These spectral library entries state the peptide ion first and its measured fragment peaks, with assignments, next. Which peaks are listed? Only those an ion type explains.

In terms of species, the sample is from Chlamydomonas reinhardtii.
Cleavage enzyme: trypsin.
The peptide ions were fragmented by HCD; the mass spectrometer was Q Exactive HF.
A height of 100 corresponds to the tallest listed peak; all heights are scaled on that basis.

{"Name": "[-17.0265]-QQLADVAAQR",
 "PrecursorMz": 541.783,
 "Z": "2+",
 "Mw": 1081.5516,
 "mass_to_charge": [659.347,175.119,544.321,445.252,353.182,730.384,240.098,374.213,300.155,325.186,357.186,303.177,424.216,843.460,158.093,539.244,286.148,212.103,313.188,428.224],
 "intensity": [100,79,78,72,71,68,64,34,27,25,22,18,17,15,14,14,13,12,8,8],
 "label": ["y6+","y1+","y5+","y4+","b3+","y7+","b2+","y3+","internal-LAD","a3+","y3-NH3+","y2+","b4+","y8+","y1-NH3+","b5+","y2-NH3+","a2+","internal-QLA","y4-NH3+"]}
Chance of being right: 99%

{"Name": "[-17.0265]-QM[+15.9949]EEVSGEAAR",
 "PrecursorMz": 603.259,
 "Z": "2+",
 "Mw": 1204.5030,
 "mass_to_charge": [590.290,689.358,388.117,503.257,195.077,517.159,175.119,317.193,324.119,818.403,947.438,453.162,246.156,499.148,929.430,358.160,229.130,345.139,446.238,800.383,572.275,300.168,340.150,231.077,258.107,573.265,201.088,406.128,158.092],
 "intensity": [100,44,32,30,27,20,17,16,15,13,10,8,6,6,6,5,4,4,3,3,3,3,3,3,3,3,2,2,2],
 "label": ["y6+","y7+","b3+","y5+","b2-CH4SO+","b4+","y1+","y3+","b3-CH4SO+","y8+","y9+","b4-CH4SO+","y2+","b4-H2O+","y9-H2O+","internal-EEV","y2-NH3+","internal-SGEA","y4+","y8-H2O+","y6-H2O+","y3-NH3+","internal-EEV-H2O","a2+","internal-GEA","y6-NH3+","internal-EA","internal-M[+15.9949]EE","y1-NH3+"]}
Chance of being right: 99%

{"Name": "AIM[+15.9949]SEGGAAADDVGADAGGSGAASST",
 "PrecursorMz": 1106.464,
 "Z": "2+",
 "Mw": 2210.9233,
 "mass_to_charge": [332.163,715.301,804.348,733.313,530.225,1008.413,644.263,786.336,1204.501,401.179,189.087,329.145,207.098,1186.493,258.108,662.279,875.390,548.241,287.134,315.130,587.240,990.402,857.377,185.129,765.339,694.303,217.062,669.321,419.192,1447.589,972.405,580.261,276.116,235.075,637.274,347.154,740.359,776.353,365.165,294.131,1332.570,216.095,175.072,364.116,157.135],
 "intensity": [100,93,82,68,57,56,54,52,52,49,46,41,41,39,34,33,32,31,31,30,28,27,25,24,24,23,22,22,22,21,20,20,19,19,18,18,18,18,17,17,16,16,15,15,15],
 "label": ["b3+","b8-H2O+","b9+","b8+","b5-H2O+","y13+","b7-H2O+","b9-H2O+","b13+","b4-H2O+","y2-H2O+","internal-AAAD","y2+","b13-H2O+","internal-AAD","b7+","b10+","b5+","internal-SGAA","internal-EGGA","b6-H2O+","b11+","b10-H2O+","b2+","y10+","y9+","internal-M[+15.9949]S-H2O","b8-CH4SO+","b4+","b16+","b11-H2O+","y7+","y3-H2O+","internal-M[+15.9949]S","y8+","y4-H2O+","b9-CH4SO+","a9+","y4+","y3+","b15+","internal-SGA","internal-SS","internal-M[+15.9949]SE","a2+"]}
Chance of being right: 99%

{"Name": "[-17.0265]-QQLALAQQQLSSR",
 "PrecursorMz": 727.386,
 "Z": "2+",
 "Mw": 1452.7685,
 "mass_to_charge": [917.477,353.180,424.217,1030.560,718.378,846.443,175.118,240.098,349.183,325.186,1101.603,262.150,590.327,537.302,718.868,462.265,900.442,829.406,185.128,701.357,157.133,158.092,257.122,608.338,1013.536,212.103,200.103,175.071,201.123,396.226,147.077],
 "intensity": [100,100,69,42,42,40,34,22,20,17,15,12,12,12,11,10,9,9,6,5,5,5,5,4,4,4,4,3,3,3,3],
 "label": ["y8+","b3+","b4+","y9+","y6+","y7+","y1+","b2+","y3+","a3+","y10+","y2+","y5+","b5+","precursor-NH3++","y4+","y8-NH3+","y7-NH3+","internal-LA","y6-NH3+","internal-LA-CO","y1-NH3+","internal-QQ","b6+","y9-NH3+","a2+","internal-AQ","internal-SS","internal-LS","a4+","internal-SS-CO"]}
Chance of being right: 99%

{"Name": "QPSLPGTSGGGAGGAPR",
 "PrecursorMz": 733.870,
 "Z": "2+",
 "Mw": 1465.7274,
 "mass_to_charge": [1041.506,521.257,786.383,175.119,699.353,512.249,296.124,272.171,944.446,1023.496,256.129,457.249,409.207,209.091,159.076,155.082,238.118,642.331,169.098],
 "intensity": [100,56,30,26,21,19,19,15,14,13,9,6,6,5,5,4,4,4,3],
 "label": ["y13+","y13++","y10+","y1+","y9+","y13-H2O++","b3-NH3+","y2+","y12+","y13-H2O+","internal-PGT","y5+","b4-NH3+","b2-NH3+","internal-GT","internal-PG","internal-PGT-H2O","y8+","internal-AP"]}
Chance of being right: 99%